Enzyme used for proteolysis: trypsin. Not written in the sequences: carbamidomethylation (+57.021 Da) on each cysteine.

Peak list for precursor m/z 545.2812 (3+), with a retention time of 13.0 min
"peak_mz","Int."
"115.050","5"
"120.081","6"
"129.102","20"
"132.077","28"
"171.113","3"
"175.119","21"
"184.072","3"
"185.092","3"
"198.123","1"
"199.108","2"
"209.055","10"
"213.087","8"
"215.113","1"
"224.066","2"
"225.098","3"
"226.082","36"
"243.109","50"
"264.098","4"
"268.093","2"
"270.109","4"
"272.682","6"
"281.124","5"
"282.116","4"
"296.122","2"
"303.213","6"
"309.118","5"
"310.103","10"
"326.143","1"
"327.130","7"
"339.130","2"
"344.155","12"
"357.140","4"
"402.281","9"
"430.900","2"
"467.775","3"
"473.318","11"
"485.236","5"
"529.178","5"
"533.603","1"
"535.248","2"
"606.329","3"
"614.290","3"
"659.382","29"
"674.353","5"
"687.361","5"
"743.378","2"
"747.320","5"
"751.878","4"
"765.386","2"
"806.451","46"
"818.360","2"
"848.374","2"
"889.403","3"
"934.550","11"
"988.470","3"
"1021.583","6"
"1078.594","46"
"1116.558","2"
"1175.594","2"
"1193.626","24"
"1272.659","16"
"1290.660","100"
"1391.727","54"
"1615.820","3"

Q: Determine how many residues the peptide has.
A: A total of 15 residues.

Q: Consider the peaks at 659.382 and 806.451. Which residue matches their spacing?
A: A gap of 147.069 fits phenylalanine (F), residue mass 147.068.

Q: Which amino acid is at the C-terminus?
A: R, arginine.

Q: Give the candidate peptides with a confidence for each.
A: NQTPDGSKFDAAVKR
Chance of being right: 99%

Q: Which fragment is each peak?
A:
imm F	120.081
internal AV	171.113
y1	175.119
internal PD-CO	185.092
internal TP	199.108
internal PD	213.087
a2	215.113
b2-H2O	225.098
b2-NH3	226.082
b2	243.109
internal PDG	270.109
y5²⁺	272.682
y2	303.213
b3-H2O	326.143
b3-NH3	327.130
b3	344.155
internal PDGS	357.140
y3	402.281
y12³⁺	430.900
y8²⁺	467.775
y4	473.318
internal PDGSK	485.236
y6	659.382
y13-H2O²⁺	687.361
y14-NH3²⁺	751.878
y7	806.451
y8	934.550
y9	1021.583
y10	1078.594
y11	1193.626
y12-H2O	1272.659
y13	1391.727